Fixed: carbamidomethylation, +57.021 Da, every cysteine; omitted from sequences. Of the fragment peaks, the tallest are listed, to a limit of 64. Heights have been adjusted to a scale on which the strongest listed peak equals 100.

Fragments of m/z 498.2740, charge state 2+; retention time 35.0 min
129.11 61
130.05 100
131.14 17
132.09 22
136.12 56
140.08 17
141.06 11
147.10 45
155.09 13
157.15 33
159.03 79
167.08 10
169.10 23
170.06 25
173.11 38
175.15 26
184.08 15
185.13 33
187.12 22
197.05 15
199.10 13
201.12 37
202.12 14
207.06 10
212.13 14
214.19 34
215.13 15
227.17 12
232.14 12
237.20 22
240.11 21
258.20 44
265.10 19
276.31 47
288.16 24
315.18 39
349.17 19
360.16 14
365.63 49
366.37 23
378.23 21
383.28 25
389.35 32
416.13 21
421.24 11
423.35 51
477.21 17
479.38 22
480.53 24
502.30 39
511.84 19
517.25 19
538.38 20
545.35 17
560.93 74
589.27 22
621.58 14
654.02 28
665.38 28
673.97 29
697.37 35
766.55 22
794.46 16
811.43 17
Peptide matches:
1. QTTYLLEK: almost certain
Molecular formula: C45H74N10O15; Calculated monoisotopic mass: 994.5335 Da; Matched intensity: 22%; Cleavages seen: 6 of 7; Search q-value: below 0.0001; Source protein: Endoribonuclease L-PSP family protein (MSMEG_6875, A0R7D9); Position in protein: 60-67; Measured neutral mass: 994.533 Da; Stretches of unproven order: Q1-T2
Annotated peaks:
| m/z | ion |
|---|---|
| 147.10 | y1 +K |
| 276.31 | y2 +E |
| 389.35 | y3 +L |
| 502.30 | y4 +L |
| 665.38 | y5 +Y |
| 766.55 | y6 +T |
| 129.11 | y1-H2O |
| 212.13 | b2-H2O |
| 477.21 | b4-NH3 |
| 589.27 | b5-H2O |
| 136.12 | immonium Y |

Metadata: Source organism: Mycolicibacterium smegmatis. The sample: material: whole cells; medium: Middlebrook 7H9; time: mid-exponential phase (OD600 0.8); genotype: nagA deletion mutant. Enzymatic digestion was performed using trypsin. MS used: Orbitrap Fusion. Fragment tolerance: 0.5 m/z.